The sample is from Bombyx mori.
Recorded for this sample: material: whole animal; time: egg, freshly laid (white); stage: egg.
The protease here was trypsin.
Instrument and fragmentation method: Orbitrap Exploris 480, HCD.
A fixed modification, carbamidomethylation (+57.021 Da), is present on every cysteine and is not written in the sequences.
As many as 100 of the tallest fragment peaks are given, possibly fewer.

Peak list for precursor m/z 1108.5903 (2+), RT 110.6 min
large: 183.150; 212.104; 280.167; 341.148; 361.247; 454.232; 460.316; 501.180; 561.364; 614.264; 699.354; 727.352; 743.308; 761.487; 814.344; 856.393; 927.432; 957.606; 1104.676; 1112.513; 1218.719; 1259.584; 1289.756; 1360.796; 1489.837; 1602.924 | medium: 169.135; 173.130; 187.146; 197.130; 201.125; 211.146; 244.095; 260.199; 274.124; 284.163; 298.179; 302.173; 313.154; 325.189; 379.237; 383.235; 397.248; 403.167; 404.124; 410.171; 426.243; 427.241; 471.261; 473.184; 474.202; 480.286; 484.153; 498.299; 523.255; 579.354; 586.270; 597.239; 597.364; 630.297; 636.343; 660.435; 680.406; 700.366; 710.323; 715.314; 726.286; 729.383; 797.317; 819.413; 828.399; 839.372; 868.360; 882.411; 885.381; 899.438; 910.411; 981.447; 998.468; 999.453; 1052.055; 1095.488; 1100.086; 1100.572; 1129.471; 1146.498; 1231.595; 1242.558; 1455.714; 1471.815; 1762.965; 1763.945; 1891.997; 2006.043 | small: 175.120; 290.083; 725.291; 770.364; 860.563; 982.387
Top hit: LPNECLEAANFPVTVTVTLK
Confidence in the match: confident
Modified residues: only the fixed ones
Elemental formula: C99H162N24O31S
Theoretical neutral mass: 2215.1559 Da
Peaks accounted for: y9 (957.606), int PNE (341.148), y5 (561.364), y12 (1289.756), y13 (1360.796), b5 (614.264), y11 (1218.719), y3 (361.247), b11 (1259.584), y14 (1489.837), b4 (454.232), y10 (1104.676), b7 (856.393), int PVT-18 (280.167), int PNEC (501.180), int PNECLE (743.308), int PN (212.104), y7 (761.487), b10 (1112.513), a6 (699.354), a2 (183.150), b8 (927.432), y4 (460.316), b6 (727.352), y15 (1602.924), y2 (260.199), b2 (211.146), a5 (586.270), int PVT (298.179), b3 (325.189), int TVT-18 (284.163), b9 (998.468), y6 (660.435), b11-17 (1242.558), y16 (1762.965), int VT (201.125), int ECL (403.167), int NEC (404.124), int TVT (302.173), int PVTV (397.248), int PV-28 (169.135), b5-17 (597.239), int PVTVT (498.299), a7 (828.399), int PV (197.130), int VT-28 (173.130), y18 (2006.043), a8 (899.438), y19^2+ (1052.055), b13 (1455.714), p-17^2+ (1100.086), int NE (244.095), b7-17 (839.372), b10-17 (1095.488), int CLEA (474.202), int PVTVTV (597.364), int CL (274.124), b8-17 (910.411), b9-17 (981.447), y14-18 (1471.815), b6-17 (710.323), y17 (1891.997), a11 (1231.595), int EC (290.083)